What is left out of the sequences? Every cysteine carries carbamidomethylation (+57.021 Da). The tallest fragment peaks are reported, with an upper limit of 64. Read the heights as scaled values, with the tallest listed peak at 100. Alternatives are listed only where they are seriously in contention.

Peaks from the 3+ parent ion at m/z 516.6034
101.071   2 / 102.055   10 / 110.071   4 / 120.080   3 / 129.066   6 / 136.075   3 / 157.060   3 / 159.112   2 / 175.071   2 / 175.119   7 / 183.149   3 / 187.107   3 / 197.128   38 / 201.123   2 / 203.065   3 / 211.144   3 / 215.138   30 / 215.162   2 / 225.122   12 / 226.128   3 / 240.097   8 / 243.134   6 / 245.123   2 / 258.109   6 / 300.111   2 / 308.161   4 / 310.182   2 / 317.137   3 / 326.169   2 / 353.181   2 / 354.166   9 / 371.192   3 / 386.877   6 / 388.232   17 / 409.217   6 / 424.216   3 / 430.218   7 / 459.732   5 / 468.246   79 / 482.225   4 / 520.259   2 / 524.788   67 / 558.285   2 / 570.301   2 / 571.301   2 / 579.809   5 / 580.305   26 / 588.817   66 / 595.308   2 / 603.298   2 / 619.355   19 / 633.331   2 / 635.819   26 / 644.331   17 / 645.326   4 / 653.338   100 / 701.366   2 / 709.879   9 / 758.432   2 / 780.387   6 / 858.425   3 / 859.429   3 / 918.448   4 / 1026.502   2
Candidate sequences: {"ELEQICRPIFSR": 0.99}
Cleavages seen: 10 of 11 | Precursor neutral mass: 1546.788 Da | Order not fixed by the main ion series: F10-S11
Matched peaks: y(10)^2 at 653.338; y(7)^2 at 468.246; y(8)^2 at 524.788; y(9)^2 at 588.817; a(2) at 215.138; y(9)-17^2 at 580.305; y(5) at 619.355; y(6)^2 at 388.232; y(10)-18^2 at 644.331; b(2)-18 at 225.122; a(1) at 102.055; b(3)-18 at 354.166; y(11)^2 at 709.879; internal-EQ-18 at 240.097; y(1) at 175.119; b(2) at 243.134; y(3) at 409.217; internal-EQ at 258.109; y(9)-18^2 at 579.809; y(7)-17^2 at 459.732; b(4)-18 at 482.225; internal-LEQ at 371.192; imm(F) at 120.080; b(2)-18 iso1 at 226.128; internal-CR at 317.137; internal-PI-28 at 183.149; internal-PI at 211.144; internal-QICR at 558.285; y(6)-17 at 758.432; y(11)-17^2 at 701.366; internal-LEQ-18 at 353.181; b(5)-18 at 595.308; b(9)^2 at 570.301; y(5)^2 at 310.182; y(2)-17 at 245.123; imm(Q) at 101.071; b(8) at 1026.502

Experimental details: Sample details: run type: standard. Fragmentation | HCD. Source: synthetic peptides.